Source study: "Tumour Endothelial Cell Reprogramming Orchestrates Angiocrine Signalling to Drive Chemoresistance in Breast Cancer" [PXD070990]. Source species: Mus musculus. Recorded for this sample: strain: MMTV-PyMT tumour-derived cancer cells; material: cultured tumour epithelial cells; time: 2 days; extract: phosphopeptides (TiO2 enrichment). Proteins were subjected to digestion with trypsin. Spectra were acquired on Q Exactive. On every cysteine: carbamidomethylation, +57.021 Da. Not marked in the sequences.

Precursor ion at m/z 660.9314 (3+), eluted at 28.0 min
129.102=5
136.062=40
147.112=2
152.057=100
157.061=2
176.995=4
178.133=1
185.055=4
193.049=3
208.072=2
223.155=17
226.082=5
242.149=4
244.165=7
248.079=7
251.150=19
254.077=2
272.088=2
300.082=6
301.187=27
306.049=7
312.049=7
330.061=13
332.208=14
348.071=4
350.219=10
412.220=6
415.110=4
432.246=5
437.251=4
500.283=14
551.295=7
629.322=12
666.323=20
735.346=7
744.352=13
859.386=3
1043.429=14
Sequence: HIVSNDSSDS(ph)DDEAQGPK
P(correct): 0.40
Could also be: HIVSNDS(ph)SDSDDEAQGPK, 0.40; HIVSNDSS(ph)DSDDEAQGPK, 0.20
Localization is not certain.
Precursor neutral mass: 1979.772 Da
Assignments for the first candidate:
147.11,y1
244.17,y2
301.19,y3
500.28,y5
629.32,y6
744.35,y7
859.39,y8
251.15,b2
350.22,b3
437.25,b4
551.30,b5
666.32,b6
129.10,y1-H2O
412.22,y4-NH3
1043.43,y10-H3PO4
332.21,b3-H2O
735.35,b7-H2O
223.16,a2